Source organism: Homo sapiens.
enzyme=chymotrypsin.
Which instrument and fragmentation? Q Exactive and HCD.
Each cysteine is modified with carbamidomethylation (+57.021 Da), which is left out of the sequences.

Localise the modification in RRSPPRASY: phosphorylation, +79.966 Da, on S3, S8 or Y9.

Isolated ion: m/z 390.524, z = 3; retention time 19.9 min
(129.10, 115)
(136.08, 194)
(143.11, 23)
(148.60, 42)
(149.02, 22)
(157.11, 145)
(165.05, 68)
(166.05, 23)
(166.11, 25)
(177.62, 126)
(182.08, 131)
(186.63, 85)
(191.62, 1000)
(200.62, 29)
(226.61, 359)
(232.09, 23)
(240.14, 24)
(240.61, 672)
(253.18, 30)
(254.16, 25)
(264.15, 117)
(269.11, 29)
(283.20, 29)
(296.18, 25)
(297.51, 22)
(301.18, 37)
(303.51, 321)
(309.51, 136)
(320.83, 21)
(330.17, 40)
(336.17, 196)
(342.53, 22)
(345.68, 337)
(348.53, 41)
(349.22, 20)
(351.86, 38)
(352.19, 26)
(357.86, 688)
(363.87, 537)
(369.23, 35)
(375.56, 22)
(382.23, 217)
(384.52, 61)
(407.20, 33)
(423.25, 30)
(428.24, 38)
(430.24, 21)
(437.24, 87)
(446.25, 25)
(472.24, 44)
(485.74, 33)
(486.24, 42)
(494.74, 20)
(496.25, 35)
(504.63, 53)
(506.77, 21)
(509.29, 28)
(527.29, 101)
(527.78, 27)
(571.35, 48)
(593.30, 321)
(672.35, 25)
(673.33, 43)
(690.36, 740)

The modified site is S3, giving RRS[+79.9663]PPRASY. Evidence: b3++ at 240.61, y6++ at 345.68 and y6 at 690.36. Fits S3. Does not fit S8. A fit to b3++ at 240.61, y6++ at 345.68 and y6 at 690.36 is obtained with S3 and not with Y9.

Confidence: near certain
Peak labels: 182.08 y1 | 269.11 y2 | 496.25 y4 | 593.30 y5 | 690.36 y6 | 345.68 y6++ | 157.11 b2++ | 240.61 b3++ | 494.74 b8++ | 672.35 y6-H2O | 673.33 y6-NH3 | 296.18 b2-NH3 | 148.60 b2-NH3++ | 382.23 b3-H3PO4 | 191.62 b3-H3PO4++ | 232.09 b3-NH3++ | 240.14 b4-H3PO4++ | 407.20 b6-NH3++ | 485.74 b8-H2O++ | 357.86 precursor-H3PO4+++ | 384.52 precursor-H2O+++ | 254.16 int PR | 136.08 imm. Y